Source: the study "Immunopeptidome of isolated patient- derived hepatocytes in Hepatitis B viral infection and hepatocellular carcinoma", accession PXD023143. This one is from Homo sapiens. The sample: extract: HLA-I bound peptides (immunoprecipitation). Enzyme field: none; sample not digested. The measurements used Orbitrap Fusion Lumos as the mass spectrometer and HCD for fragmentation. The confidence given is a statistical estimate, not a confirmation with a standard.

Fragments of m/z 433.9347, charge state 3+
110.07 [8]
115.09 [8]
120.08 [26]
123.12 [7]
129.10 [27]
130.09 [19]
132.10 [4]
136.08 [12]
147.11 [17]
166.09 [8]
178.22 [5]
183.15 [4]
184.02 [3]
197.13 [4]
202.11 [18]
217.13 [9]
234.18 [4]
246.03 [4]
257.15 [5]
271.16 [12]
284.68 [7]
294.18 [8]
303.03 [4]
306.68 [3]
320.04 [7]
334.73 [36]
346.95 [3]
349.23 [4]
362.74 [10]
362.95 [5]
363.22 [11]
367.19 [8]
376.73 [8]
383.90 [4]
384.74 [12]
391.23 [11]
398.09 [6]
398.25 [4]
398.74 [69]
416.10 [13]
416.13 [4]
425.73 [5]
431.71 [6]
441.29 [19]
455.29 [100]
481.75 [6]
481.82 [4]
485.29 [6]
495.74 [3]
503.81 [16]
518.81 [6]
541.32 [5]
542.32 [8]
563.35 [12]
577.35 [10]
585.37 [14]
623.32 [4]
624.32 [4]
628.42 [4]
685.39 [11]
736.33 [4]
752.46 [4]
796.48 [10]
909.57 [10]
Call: RRAEVLALPFK - secure
PTMs: none; Elemental formula: C60H102N18O14; Bonds covered: 7 of 10; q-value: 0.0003; From protein: Integrator complex subunit 9 (INTS9, Q9NV88); Species: Homo sapiens; Precursor neutral mass: 1298.782 Da; Order taken from the database: R1-E4
Annotation:
m/z 120.08: imm(F)
m/z 129.10: y1-H2O
m/z 130.09: y1-NH3
m/z 147.11: y1
m/z 257.15: b4²⁺
m/z 294.18: y2
m/z 306.68: b5²⁺
m/z 363.22: b6²⁺
m/z 391.23: y3
m/z 398.74: b7²⁺
m/z 455.29: b8²⁺
m/z 485.29: y9-H2O²⁺
m/z 503.81: b9²⁺
m/z 563.35: y10-H2O²⁺
m/z 577.35: b10²⁺
m/z 796.48: b7
m/z 909.57: b8